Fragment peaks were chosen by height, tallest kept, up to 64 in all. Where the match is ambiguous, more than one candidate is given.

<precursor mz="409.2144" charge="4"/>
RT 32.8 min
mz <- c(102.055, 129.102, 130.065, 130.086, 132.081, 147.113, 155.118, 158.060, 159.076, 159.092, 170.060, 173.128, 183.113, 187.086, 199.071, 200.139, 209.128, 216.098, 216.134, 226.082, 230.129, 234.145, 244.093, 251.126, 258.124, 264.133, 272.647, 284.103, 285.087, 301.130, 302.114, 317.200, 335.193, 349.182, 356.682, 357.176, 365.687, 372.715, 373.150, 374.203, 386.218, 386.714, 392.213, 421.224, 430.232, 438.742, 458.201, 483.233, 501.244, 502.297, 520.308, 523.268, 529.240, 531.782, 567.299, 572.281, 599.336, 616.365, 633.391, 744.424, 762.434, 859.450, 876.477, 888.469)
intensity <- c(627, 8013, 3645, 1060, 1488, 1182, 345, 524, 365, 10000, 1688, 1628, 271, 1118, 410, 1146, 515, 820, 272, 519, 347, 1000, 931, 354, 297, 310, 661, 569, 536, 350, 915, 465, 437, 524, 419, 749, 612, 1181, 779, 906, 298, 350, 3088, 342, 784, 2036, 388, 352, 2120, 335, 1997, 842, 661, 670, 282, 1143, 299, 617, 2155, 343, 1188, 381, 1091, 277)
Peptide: AKWDAWNELKGTSK
ID confidence: 0.99
Formula: C74H112N20O22
Monoisotopic mass: 1632.8260 Da
Error: +1.5 ppm
Explained intensity: 61%
Bond coverage: 12 of 13
Order not fixed by the main ion series: A1-K2
Peak identities:
| m/z | ion |
|---|---|
| 102.055 | imm E |
| 129.102 | y1-18 |
| 130.086 | y1-17 |
| 147.113 | y1 |
| 159.076 | internal-GT |
| 183.113 | b2-17 |
| 200.139 | b2 |
| 216.098 | internal-NE-28 |
| 216.134 | y2-18 |
| 226.082 | internal-NE-18 |
| 230.129 | internal-AW-28 |
| 234.145 | y2 |
| 244.093 | internal-NE |
| 251.126 | b4^2 |
| 258.124 | internal-AW |
| 301.130 | internal-WN |
| 302.114 | internal-WD |
| 317.200 | y6^2 |
| 335.193 | y3 |
| 357.176 | internal-NEL |
| 372.715 | y7-18^2 |
| 373.150 | internal-WDA |
| 374.203 | y4-18 |
| 386.218 | b3 |
| 392.213 | y4 |
| 430.232 | y8-17^2 |
| 438.742 | y8^2 |
| 483.233 | b4-18 |
| 501.244 | b4 |
| 502.297 | y5-18 |
| 520.308 | y5 |
| 523.268 | y9-17^2 |
| 531.782 | y9^2 |
| 567.299 | y10^2 |
| 572.281 | b5 |
| 616.365 | y6-17 |
| 633.391 | y6 |
| 744.424 | y7-18 |
| 762.434 | y7 |
| 859.450 | y8-17 |
| 876.477 | y8 |

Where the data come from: Sample organism: Homo sapiens. Experimental condition: material: right atrium biopsy; clinical group: mitral valve regurgitation; fraction: 1. Proteolysis was carried out with trypsin. Spectra from Q Exactive, fragmentation method HCD.